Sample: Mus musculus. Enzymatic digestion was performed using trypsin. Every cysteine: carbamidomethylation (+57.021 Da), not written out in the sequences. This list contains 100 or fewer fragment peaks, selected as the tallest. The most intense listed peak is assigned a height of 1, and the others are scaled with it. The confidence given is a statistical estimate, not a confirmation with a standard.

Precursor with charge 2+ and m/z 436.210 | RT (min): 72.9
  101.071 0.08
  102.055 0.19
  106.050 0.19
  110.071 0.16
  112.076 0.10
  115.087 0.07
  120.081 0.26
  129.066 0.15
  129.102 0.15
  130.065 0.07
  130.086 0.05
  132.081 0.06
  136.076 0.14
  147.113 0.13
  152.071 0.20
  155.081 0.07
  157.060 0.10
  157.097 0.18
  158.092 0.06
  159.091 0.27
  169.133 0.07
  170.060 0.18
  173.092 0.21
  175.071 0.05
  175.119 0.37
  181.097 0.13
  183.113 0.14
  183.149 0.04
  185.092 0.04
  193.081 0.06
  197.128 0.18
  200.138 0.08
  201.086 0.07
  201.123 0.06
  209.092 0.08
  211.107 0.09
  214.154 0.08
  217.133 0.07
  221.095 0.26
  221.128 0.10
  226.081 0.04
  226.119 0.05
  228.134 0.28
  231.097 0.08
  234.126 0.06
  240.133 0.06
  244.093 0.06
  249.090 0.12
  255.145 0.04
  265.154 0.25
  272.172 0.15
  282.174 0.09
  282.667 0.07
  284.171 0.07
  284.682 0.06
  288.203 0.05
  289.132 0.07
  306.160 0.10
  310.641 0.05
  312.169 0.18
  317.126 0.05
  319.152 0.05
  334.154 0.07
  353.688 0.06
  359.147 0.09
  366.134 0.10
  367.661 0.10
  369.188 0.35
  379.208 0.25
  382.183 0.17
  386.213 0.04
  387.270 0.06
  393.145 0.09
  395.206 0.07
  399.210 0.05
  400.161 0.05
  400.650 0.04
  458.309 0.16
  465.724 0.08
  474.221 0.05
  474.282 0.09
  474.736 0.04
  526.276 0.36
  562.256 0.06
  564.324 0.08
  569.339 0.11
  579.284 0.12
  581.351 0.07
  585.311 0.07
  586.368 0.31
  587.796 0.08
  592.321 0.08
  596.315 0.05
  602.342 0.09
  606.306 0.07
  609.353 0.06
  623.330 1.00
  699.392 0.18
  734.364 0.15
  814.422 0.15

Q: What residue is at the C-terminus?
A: Arginine, R.

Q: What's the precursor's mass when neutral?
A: Multiplying (m/z − 1.00728) by 2 gives a neutral mass of 870.405 Da.

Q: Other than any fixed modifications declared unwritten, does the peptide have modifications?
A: Affirmative: oxidation on M1.

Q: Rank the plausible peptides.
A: M(+15.99)TPFGFR [probable]

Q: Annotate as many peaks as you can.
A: 175.119 (y1) | 379.208 (y3) | 526.276 (y4) | 623.330 (y5) | 312.169 (y5 2+) | 249.090 (b2) | 158.092 (y1-NH3) | 606.306 (y5-NH3) | 353.688 (y6-H2O 2+) | 185.092 (b2-CH4SO) | 221.095 (a2) | 120.081 (F immonium)

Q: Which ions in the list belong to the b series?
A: b2.

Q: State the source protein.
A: Lactase/phlorizin hydrolase (Lct, F8VPT3), residues 1728 to 1734.